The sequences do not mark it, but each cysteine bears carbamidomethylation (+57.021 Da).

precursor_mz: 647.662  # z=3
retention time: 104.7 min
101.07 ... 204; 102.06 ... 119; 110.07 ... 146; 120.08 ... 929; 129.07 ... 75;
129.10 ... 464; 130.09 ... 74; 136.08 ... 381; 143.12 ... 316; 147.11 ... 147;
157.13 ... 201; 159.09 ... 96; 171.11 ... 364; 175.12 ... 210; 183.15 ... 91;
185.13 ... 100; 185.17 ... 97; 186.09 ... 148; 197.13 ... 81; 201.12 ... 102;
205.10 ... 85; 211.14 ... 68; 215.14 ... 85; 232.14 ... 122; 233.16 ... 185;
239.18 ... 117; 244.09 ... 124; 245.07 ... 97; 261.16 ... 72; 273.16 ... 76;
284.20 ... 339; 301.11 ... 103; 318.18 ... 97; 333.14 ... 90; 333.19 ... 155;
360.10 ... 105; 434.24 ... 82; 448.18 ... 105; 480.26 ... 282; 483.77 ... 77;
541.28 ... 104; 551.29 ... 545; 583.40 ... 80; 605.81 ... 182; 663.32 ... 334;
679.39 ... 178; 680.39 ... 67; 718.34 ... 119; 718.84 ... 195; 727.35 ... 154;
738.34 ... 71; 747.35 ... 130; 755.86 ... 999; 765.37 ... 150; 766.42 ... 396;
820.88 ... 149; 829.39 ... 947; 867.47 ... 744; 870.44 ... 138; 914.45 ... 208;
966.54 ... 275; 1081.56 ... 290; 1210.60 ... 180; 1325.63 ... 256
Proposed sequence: IGIFGQDEDVTSKAFTGR (99%)
PTMs: none
Elemental formula: C85H133N23O29
Matched intensity: 79%
Bond coverage: 17 of 17
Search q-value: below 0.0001
Measured neutral mass: 1939.964 Da
Fragment assignments: y14++ at 755.86, y15++ at 829.39, imm F at 120.08, y8 at 867.47, y5 at 551.29, y7 at 766.42, b2 at 171.11, b3 at 284.20, y12++ at 663.32, a2 at 143.12, y10 at 1081.56, y4 at 480.26, y9 at 966.54, y12 at 1325.63, y1 at 175.12, y17++ at 914.45, imm Q at 101.07, y13-NH3++ at 718.84, internal-IF-CO at 233.16, y11++ at 605.81, y11 at 1210.60, y6 at 679.39, y3 at 333.19, y13++ at 727.35, y15-NH3++ at 820.88, internal-GQ at 186.09, y14-NH3++ at 747.35, internal-QD at 244.09, y2 at 232.14, y13-H2O++ at 718.34, imm E at 102.06, internal-DED at 360.10, internal-FGQD at 448.18, y10++ at 541.28, internal-GQD at 301.11, internal-VT at 201.12, internal-DE at 245.07, internal-GIF at 318.18, internal-FG at 205.10, y8++ at 434.24, y9++ at 483.77, internal-IF at 261.16

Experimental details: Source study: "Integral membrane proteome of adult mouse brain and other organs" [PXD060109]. The biological source of the sample is Mus musculus. The sample: genotype: wild type; material: heart; extract: integral membrane fraction (carbonate-extracted); time: adult. Proteins were proteolysed with trypsin.